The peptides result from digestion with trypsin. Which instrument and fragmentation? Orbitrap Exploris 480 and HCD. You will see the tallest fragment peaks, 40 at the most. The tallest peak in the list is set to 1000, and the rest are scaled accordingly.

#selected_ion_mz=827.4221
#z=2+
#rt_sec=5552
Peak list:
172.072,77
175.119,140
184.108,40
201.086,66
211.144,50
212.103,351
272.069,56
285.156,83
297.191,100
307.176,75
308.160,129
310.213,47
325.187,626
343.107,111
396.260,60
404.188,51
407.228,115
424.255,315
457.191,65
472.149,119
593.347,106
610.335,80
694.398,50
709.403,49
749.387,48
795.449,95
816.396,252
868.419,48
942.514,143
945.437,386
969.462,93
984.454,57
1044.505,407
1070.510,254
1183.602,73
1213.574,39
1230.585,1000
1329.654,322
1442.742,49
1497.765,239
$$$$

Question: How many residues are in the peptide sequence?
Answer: 14 residues.

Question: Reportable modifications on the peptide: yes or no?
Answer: No, there is none to report.

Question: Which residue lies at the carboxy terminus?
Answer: Arginine, written R.

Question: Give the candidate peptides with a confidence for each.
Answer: NPLVWVEGNQINDR, near certain

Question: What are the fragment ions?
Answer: 1230.585: y10; 325.187: b3; 1044.505: y9; 945.437: y8; 212.103: b2; 1329.654: y11; 424.255: b4; 816.396: y7; 175.119: y1; 308.160: b3-NH3; 407.228: b4-NH3; 297.191: a3; 610.335: b5; 307.176: b3-H2O; 396.260: a4; 404.188: y3; 211.144: internal-PL; 709.403: b6; 1442.742: y12; 310.213: internal-PLV; 184.108: a2
Apparently also in the isolation window: NGITC(+57.02)NPNIPTEEVFTTPHALR (3+), giving 172.072: b2; 285.156: b3; 593.347: y5; 694.398: y6; 795.449: y7; 942.514: y8; 984.454: b9; 1497.765: y13